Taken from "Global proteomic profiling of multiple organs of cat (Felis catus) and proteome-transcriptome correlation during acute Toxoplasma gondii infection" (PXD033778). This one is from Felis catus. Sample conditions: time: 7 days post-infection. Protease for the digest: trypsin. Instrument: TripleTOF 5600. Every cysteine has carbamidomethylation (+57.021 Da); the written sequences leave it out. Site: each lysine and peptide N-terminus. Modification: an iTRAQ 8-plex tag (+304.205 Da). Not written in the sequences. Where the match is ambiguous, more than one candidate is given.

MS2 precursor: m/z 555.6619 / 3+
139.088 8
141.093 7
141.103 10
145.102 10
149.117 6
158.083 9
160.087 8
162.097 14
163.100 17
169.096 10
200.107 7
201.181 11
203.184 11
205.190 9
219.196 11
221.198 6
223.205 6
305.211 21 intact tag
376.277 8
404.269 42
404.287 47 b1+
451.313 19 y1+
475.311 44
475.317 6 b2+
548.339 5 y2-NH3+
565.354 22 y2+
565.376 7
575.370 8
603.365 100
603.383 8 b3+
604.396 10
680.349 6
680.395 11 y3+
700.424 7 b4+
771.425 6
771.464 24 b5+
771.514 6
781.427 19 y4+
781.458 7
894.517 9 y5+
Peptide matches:
  VAQPAITDNK (0.99)
Modifications: only the fixed ones | Formula: C59[13C]14H125N19[15N]2O22 | Calculated mass: 1663.9718 Da | Precursor error: -4.8 ppm | Intensity explained: 33% | Backbone bonds with an ion: 9 of 9 | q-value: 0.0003 | Organism: Felis catus | Precursor neutral mass: 1663.964 Da | Residues whose order the peaks leave open: none